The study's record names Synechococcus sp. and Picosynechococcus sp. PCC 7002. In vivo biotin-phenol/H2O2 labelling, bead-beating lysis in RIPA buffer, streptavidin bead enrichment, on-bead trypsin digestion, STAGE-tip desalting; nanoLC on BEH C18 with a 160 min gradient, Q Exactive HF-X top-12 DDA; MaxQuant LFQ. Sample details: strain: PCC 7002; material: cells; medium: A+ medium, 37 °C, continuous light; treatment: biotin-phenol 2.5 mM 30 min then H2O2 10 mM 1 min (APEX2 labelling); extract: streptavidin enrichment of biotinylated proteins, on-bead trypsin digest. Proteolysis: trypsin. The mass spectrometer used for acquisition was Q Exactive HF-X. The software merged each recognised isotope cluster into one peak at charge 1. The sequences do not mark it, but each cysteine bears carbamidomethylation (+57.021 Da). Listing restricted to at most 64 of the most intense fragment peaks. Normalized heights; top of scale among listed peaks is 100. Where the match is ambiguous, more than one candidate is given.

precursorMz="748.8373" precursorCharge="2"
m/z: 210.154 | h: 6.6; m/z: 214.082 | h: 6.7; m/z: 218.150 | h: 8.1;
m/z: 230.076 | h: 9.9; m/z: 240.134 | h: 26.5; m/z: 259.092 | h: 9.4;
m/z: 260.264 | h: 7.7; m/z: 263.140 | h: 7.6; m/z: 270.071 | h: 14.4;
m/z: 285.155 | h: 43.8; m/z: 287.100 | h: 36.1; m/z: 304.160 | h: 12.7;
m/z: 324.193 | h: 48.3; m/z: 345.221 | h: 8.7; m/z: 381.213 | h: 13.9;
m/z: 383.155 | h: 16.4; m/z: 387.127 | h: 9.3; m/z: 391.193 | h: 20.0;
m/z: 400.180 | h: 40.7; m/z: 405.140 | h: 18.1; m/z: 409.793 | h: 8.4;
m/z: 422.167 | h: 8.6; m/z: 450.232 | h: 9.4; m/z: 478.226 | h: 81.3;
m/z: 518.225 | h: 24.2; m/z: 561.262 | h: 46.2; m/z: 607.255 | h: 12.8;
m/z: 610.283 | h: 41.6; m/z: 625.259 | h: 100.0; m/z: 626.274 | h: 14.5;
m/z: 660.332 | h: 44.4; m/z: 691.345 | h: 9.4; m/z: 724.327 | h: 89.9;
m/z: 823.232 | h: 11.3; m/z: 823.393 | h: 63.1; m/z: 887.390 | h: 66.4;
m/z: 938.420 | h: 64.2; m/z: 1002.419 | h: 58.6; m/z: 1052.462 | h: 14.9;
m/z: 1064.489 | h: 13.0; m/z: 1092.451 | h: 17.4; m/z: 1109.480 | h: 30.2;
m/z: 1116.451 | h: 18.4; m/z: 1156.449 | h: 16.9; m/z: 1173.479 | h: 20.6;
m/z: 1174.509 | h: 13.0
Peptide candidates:
#1 (-17.03)-QVLGNDYVM(+15.99)SSER: high
Theoretical neutral mass: 1495.6613 Da
Bonds covered: 9 of 12
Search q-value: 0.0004
Protein match: Phycobilisome 32.3 kDa linker polypeptide, phycocyanin-associated, rod (cpcC, Q05237)
Location: 41-53
Neutral mass: 1495.660 Da
Order not shown by the fragments: Q1-L3, E12-R13
Fragment annotation: 230.076: int. ND; 263.140: int. YV; 285.155: int. LGN; 287.100: int. GND; 304.160: y(2); 324.193: b(3); 381.213: b(4); 391.193: y(3); 400.180: int. LGND; 478.226: y(4); 561.262: y(5)-CH4SO; 607.255: y(5)-H2O; 610.283: b(6); 625.259: y(5); 660.332: y(6)-CH4SO; 724.327: y(6); 823.393: y(7)-CH4SO; 887.390: y(7); 938.420: y(8)-CH4SO; 1002.419: y(8); 1052.462: y(9)-CH4SO; 1109.480: y(10)-CH4SO; 1116.451: y(9); 1156.449: y(10)-NH3; 1173.479: y(10)